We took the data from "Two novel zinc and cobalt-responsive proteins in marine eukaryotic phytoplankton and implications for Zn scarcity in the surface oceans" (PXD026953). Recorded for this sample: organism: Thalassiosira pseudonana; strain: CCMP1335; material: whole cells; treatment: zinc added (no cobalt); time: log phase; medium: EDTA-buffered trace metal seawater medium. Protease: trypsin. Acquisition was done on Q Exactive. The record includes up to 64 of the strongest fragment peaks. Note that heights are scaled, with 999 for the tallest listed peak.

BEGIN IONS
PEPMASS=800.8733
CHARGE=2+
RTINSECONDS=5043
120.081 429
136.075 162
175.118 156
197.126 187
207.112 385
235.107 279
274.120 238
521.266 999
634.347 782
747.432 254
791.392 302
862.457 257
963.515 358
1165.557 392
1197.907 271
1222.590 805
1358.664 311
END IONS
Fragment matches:
* 175.118 = y1
* 521.266 = y5
* 634.347 = y6
* 747.432 = y7
* 862.457 = y8
* 963.515 = y9
* 1165.557 = y11
* 1222.590 = y12
* 235.107 = b2
* 274.120 = b3-H2O
* 207.112 = a2
* 120.081 = immonium F
Best hit: FSGSGSDTDIITSSAR
P(correct): 99%
Not ruled out: none
Mods: none | Chemical formula: C65H105N19O28 | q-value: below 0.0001 | Order taken from the database: F1-S2, G3-S4, S6-D7, T12-A15